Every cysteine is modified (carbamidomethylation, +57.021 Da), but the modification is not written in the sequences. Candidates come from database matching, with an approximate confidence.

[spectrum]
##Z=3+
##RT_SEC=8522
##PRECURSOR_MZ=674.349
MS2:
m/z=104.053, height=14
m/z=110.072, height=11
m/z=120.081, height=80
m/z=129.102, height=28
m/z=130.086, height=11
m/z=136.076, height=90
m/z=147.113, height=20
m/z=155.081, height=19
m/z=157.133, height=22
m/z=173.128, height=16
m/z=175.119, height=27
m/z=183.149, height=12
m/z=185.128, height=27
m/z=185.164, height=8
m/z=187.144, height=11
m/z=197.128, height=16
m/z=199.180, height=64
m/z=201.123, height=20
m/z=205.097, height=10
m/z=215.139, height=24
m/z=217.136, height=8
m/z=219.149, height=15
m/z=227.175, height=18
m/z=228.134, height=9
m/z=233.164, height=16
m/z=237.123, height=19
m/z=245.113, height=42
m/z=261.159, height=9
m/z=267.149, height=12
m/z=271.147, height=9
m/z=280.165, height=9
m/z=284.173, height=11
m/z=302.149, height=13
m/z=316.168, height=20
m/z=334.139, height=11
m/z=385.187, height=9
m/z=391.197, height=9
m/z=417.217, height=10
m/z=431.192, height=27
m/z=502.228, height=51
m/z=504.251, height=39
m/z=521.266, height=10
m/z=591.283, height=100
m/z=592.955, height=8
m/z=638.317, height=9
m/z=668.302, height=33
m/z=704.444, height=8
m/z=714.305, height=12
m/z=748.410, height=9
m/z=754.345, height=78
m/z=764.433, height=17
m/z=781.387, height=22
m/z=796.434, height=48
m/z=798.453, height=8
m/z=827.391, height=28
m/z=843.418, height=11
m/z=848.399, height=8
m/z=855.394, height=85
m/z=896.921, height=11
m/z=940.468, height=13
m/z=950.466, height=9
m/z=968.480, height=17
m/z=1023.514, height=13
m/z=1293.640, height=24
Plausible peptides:
  LIPGFEAPS(+27.99)ILTYSSQNR | strong, 85%
  something unlisted | very weak, 15%
PTMs: formylation on S9 | Elemental formula: C91H141N23O29 | Matched intensity: 57% | Bond coverage: 10 of 17 | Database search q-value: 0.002 | Precursor neutral mass: 2020.025 Da | Stretches of unproven order: P3-A7, P8-S9, Q16-N17
Fragment ions:
* 120.081 = imm F
* 136.076 = imm Y
* 155.081 = internal-PG
* 175.119 = y1
* 187.144 = internal-LT-CO
* 197.128 = internal-LT-H2O
* 199.180 = a2
* 205.097 = internal-GF
* 215.139 = internal-LT
* 227.175 = b2
* 302.149 = internal-PGF
* 334.139 = internal-GFE
* 417.217 = y3
* 431.192 = internal-PGFE
* 502.228 = internal-PGFEA
* 504.251 = y4
* 591.283 = y5
* 638.317 = y11-H2O²⁺
* 754.345 = y6
* 855.394 = y7
* 940.468 = b9
* 950.466 = y8-H2O
* 968.480 = y8
* 1293.640 = y11

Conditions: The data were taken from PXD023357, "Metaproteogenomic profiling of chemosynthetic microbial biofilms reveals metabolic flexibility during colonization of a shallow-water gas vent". Sample details: organism: microbial mat metagenome (Epsilon- and Gammaproteobacteria); material: filamentous microbial biofilm; setting: shallow-water marine gas vent, about 3 m depth; extract: total protein, Laemmli buffer and urea, in-gel trypsin digest; method: label-free nanoLC-MS/MS, C18, Q Exactive HF, data-dependent acquisition. Enzyme: trypsin.